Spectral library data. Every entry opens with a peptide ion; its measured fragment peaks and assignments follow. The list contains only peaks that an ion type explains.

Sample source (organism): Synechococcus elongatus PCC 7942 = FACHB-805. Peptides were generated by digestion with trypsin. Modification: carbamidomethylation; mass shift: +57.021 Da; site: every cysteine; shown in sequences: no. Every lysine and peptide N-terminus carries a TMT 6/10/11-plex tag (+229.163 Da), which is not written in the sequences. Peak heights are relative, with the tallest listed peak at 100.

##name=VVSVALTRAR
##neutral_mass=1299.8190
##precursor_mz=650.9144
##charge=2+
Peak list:
158.093 ... 7 "y1-NH3" | 175.119 ... 30 "y1" |
230.170 ... 100 "whole tag" | 301.244 ... 18 "a1" |
329.239 ... 28 "b1" | 428.307 ... 10 "b2" |
515.339 ... 16 "b3" | 596.398 ... 6 "b4-H2O" |
614.408 ... 16 "b4" | 616.387 ... 20 "y5" |
685.444 ... 21 "b5" | 687.425 ... 9 "y6" |
873.525 ... 5 "y8" | 972.595 ... 5 "y9"
$$$$
Reliability: confident